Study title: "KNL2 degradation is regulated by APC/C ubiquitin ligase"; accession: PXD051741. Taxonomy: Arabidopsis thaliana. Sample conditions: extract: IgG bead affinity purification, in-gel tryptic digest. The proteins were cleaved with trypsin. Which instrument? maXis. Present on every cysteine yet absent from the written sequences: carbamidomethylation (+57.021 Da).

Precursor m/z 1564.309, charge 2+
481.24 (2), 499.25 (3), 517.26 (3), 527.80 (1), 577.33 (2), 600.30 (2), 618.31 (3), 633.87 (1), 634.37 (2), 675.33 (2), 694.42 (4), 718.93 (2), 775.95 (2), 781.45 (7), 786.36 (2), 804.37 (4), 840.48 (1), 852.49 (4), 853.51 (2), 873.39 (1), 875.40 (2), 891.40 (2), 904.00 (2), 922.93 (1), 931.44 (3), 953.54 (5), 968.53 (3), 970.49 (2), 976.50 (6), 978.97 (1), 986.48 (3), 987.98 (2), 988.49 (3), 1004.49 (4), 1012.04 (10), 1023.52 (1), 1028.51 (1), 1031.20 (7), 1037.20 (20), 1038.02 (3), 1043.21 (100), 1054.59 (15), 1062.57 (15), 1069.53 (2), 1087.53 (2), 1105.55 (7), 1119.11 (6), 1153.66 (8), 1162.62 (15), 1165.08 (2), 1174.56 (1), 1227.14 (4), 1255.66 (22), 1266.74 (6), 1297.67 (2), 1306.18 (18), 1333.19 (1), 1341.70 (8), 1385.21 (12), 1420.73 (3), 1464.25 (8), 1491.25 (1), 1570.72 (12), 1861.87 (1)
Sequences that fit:
1. VTSASATGESLTSEQQNGLLVTTASPHSLLK [99%]
Elemental formula: C132H223N37O50; Calculated mass: 3126.6045 Da; Matched intensity: 53%; Bond coverage: 22 of 30; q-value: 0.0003; Stretches of unproven order: V1-T2, N17-L19, P26-L30
Assigned peaks:
481.24 (2) (?), 499.25 (3) (b6-18), 517.26 (3) (b6), 527.80 (1) (?), 577.33 (2) (?), 600.30 (2) (b7-18), 618.31 (3) (b7), 633.87 (1) (?), 634.37 (2) (?), 675.33 (2) (b8), 694.42 (4) (y6), 718.93 (2) (?), 775.95 (2) (y15(2+)), 781.45 (7) (y7), 786.36 (2) (b9-18), 804.37 (4) (b9), 840.48 (1) (?), 852.49 (4) (y8), 853.51 (2) (?), 873.39 (1) (b10-18), 875.40 (2) (?), 891.40 (2) (b10), 904.00 (2) (y17(2+)), 922.93 (1) (?), 931.44 (3) (?), 953.54 (5) (y9), 968.53 (3) (y18(2+)), 970.49 (2) (?), 976.50 (6) (?), 978.97 (1) (?), 986.48 (3) (b11-18), 987.98 (2) (?), 988.49 (3) (?), 1004.49 (4) (b11), 1012.04 (10) (y19(2+)), 1023.52 (1) (?), 1028.51 (1) (?), 1031.20 (7) (?), 1037.20 (20) (?), 1038.02 (3) (?), 1043.21 (100) (?), 1054.59 (15) (y10), 1062.57 (15) (y20(2+)), 1069.53 (2) (?), 1087.53 (2) (b12-18), 1105.55 (7) (?), 1119.11 (6) (y21(2+)), 1153.66 (8) (y11), 1162.62 (15) (y22(2+)), 1165.08 (2) (?), 1174.56 (1) (b13-18), 1227.14 (4) (y23(2+)), 1255.66 (22) (y24(2+)), 1266.74 (6) (y12), 1297.67 (2) (y25-17(2+)), 1306.18 (18) (y25(2+)), 1333.19 (1) (y26-17(2+)), 1341.70 (8) (y26(2+)), 1385.21 (12) (y27(2+)), 1420.73 (3) (y28(2+)), 1464.25 (8) (y29(2+)), 1491.25 (1) (b30(2+)), 1570.72 (12) (?), 1861.87 (1) (b19)